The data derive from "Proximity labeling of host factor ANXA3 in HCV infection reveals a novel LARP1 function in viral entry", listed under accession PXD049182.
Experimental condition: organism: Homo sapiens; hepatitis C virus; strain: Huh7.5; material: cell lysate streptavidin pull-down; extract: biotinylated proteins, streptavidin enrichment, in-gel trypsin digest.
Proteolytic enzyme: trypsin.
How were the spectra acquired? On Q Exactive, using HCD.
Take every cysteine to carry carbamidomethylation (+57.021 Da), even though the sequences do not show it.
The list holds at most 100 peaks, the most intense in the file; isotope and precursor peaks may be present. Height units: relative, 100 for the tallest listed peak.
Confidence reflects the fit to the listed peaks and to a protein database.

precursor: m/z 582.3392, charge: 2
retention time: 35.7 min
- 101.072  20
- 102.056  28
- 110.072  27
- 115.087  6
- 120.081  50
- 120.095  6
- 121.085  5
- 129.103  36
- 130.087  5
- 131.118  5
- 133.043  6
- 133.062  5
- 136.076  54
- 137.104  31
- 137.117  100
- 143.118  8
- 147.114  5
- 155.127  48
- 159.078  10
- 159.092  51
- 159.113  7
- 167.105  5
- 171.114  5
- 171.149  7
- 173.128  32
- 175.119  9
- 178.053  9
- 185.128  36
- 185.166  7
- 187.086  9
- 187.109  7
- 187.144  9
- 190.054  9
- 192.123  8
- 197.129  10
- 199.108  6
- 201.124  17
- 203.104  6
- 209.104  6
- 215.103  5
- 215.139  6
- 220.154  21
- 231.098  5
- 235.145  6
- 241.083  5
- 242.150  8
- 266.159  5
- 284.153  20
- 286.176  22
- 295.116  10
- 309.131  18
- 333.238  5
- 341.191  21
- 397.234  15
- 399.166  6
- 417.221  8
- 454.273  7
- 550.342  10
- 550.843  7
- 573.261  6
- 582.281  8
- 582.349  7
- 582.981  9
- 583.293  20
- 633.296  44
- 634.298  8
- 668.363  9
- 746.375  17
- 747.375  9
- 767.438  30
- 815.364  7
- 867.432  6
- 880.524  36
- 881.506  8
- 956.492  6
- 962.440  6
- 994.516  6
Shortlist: {"M(+15.99)K(+8.01)IVDVIGEK(+8.01)": 0.99}
Chemical formula: C38[13C]12H90N8[15N]4O16S; Precursor error: +3.1 ppm; Cleavages seen: 6 of 9; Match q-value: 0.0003; Precursor neutral mass: 1162.664 Da; Order not shown by the fragments: M1-K2, D5-V6, G8-E9
Identified fragments: imm E at 102.056, y1-H2O at 137.117, y1 at 155.127, b2-CH4SO at 220.154, y2-H2O at 266.159, b2 at 284.153, b3-CH4SO at 333.238, y3 at 341.191, b3 at 397.234, y4 at 454.273, precursor-CH4SO++ at 550.342, precursor-CH4SO++ isotope at 550.843, y6 at 668.363, y7 at 767.438, y8 at 880.524